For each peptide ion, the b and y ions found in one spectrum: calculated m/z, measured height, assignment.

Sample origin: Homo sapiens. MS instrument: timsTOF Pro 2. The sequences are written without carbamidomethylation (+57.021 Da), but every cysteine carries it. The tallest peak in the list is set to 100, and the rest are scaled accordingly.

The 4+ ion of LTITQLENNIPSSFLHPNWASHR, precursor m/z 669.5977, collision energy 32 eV
<768.379, 100> [y13^2+]
<719.852, 50> [y12^2+]
<215.139, 47> [b2]
<676.336, 42> [y11^2+]
<867.422, 32> [y7]
<328.223, 31> [b3]
<770.369, 31> [y6]
<557.329, 29> [b5]
<1004.481, 25> [y8]
<799.456, 24> [b7]
<656.326, 23> [y5]
<913.499, 23> [b8]
<670.413, 20> [b6]
<1027.542, 18> [b9]
<502.744, 6> [y8^2+]

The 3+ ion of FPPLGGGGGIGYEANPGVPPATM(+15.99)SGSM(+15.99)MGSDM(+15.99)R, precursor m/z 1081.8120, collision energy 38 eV
<802.315, 100> [y15^2+]
<455.265, 83> [b4]
<1640.807, 71> [b18]
<1003.364, 63> [y9]
<853.457, 61> [b10]
<1273.621, 46> [b14]
<1387.664, 33> [b15]

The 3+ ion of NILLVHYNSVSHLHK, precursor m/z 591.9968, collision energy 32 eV
<611.310, 100> [y10^2+]
<717.386, 79> [y12^2+]
<1221.612, 74> [y10]
<830.470, 63> [y14^2+]
<773.928, 57> [y13^2+]
<621.347, 54> [y5]
<534.315, 42> [y4]
<921.490, 41> [y8]
<228.134, 34> [b2]

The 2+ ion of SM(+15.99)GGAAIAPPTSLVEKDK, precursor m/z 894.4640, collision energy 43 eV
<604.276, 100> [b7]
<390.235, 84> [y3]
<235.075, 82> [b2]
<919.509, 77> [y8]
<420.155, 75> [b5]
<491.192, 71> [b6]
<519.277, 71> [y4]
<675.313, 65> [b8]
<1184.652, 58> [y11]
<1016.562, 52> [y9]
<1113.615, 46> [y10]
<1368.773, 31> [y13]
<818.462, 11> [y7]